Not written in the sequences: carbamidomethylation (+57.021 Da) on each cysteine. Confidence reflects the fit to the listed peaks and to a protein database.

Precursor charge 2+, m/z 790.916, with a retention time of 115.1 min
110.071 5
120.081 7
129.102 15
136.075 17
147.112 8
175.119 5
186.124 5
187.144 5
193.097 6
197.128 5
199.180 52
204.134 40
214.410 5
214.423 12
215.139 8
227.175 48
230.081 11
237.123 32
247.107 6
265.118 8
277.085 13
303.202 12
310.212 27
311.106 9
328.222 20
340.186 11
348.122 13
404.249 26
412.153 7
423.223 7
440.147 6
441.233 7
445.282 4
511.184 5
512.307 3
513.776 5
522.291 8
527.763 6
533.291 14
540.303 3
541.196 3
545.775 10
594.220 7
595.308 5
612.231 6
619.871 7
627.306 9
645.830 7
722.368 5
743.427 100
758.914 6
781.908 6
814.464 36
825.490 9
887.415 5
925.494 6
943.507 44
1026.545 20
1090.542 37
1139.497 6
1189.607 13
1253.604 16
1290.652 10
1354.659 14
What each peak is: {"147.112": "y1", "204.134": "y2", "303.202": "y3", "404.249": "y4", "533.291": "y5", "743.427": "y7", "814.464": "y8", "943.507": "y9", "1090.542": "y10", "545.775": "y10^2", "1253.604": "y11", "627.306": "y11^2", "1354.659": "y12", "227.175": "b2", "328.222": "b3", "129.102": "y1-18", "186.124": "y2-18", "925.494": "y9-18", "1026.545": "y10-64", "513.776": "y10-64^2", "1189.607": "y11-64", "595.308": "y11-64^2", "1290.652": "y12-64", "310.212": "b3-18", "199.180": "a2", "758.914": "precursor-64^2", "781.908": "precursor-18^2", "187.144": "int. LT-28", "197.128": "int. LT-18", "215.139": "int. LT", "237.123": "int. TY-28", "247.107": "int. TY-18", "265.118": "int. TY", "277.085": "int. M(+15.99)E", "311.106": "int. YM(+15.99)", "340.186": "int. PLE", "348.122": "int. M(+15.99)EA", "412.153": "int. TYM(+15.99)", "440.147": "int. YM(+15.99)E", "441.233": "int. PLET", "511.184": "int. YM(+15.99)EA", "540.303": "int. PLETV", "541.196": "int. TYM(+15.99)E", "136.075": "Y immonium"}
Shortlist:
- LLTYM(+15.99)EAPLETVGK (very high)
PTMs: oxidation on M5
Monoisotopic mass: 1579.8167 Da

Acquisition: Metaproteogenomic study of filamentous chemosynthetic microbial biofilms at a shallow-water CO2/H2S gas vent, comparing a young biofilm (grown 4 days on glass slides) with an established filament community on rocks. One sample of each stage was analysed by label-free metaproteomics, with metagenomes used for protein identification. Experimental condition: organism: microbial mat metagenome (Epsilon- and Gammaproteobacteria); material: filamentous microbial biofilm; setting: shallow-water marine gas vent, about 3 m depth; extract: total protein, Laemmli buffer and urea, in-gel trypsin digest; method: label-free nanoLC-MS/MS, C18, Q Exactive HF, data-dependent acquisition. The proteins were cleaved with trypsin.